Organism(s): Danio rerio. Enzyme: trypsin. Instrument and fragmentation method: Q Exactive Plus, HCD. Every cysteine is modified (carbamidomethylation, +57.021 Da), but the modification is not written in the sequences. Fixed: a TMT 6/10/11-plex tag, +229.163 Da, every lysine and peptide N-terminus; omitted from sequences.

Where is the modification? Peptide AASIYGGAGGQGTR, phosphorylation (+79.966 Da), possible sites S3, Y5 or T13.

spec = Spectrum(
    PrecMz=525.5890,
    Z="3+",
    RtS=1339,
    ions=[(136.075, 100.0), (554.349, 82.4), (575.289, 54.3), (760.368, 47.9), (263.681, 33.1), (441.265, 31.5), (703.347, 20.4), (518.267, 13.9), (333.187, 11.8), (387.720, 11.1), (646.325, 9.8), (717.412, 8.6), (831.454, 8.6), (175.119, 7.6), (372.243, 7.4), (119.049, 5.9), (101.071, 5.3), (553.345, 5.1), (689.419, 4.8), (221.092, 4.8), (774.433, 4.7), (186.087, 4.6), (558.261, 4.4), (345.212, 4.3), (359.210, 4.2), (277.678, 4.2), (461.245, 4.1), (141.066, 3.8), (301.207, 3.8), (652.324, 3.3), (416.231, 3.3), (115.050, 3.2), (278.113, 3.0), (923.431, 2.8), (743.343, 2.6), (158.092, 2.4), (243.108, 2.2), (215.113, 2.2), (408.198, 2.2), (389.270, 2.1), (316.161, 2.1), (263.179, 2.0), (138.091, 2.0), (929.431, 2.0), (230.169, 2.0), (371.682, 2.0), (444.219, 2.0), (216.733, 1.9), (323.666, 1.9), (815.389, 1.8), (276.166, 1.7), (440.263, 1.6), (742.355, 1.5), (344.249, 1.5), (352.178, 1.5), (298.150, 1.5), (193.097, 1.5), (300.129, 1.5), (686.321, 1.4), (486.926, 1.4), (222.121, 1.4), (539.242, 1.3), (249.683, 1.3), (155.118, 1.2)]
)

There is a fit between b3 at 539.242, b4 at 652.324 and y10 at 923.431 and S3, and none between b3 at 539.242, b4 at 652.324 and y10 at 923.431 and Y5. Evidence: y6 at 575.289, y8 at 703.347 and y9 at 760.368. Fits S3. Does not fit T13. The modification is placed on S3, which gives AAS(ph)IYGGAGGQGTR.

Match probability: 0.99
Fragment matches:
- imm(Y), 136.075
- b4-H3PO4, 554.349
- y6, 575.289
- y9, 760.368
- b3-H3PO4, 441.265
- y8, 703.347
- y5, 518.267
- y3, 333.187
- y7, 646.325
- b5-H3PO4, 717.412
- b7-H3PO4, 831.454
- y1, 175.119
- b2, 372.243
- imm(Q), 101.071
- YG internal, 221.092
- b6-H3PO4, 774.433
- GQ internal, 186.087
- y6-NH3, 558.261
- y4, 461.245
- b1, 301.207
- b4, 652.324
- GG internal, 115.050
- YGG internal, 278.113
- y10, 923.431
- y9-NH3, 743.343
- y1-NH3, 158.092
- GGQ internal, 243.108
- y3-NH3, 316.161
- b7, 929.431
- tag ion, 230.169
- y9-H2O 2+, 371.682
- y4-NH3, 444.219
- y7 2+, 323.666
- b5, 815.389
- y2, 276.166
- y9-H2O, 742.355
- a2, 344.249
- y8 2+, 352.178
- YG-CO internal, 193.097
- GGQG internal, 300.129
- y8-NH3, 686.321
- y4-H2O 2+, 222.121
- b3, 539.242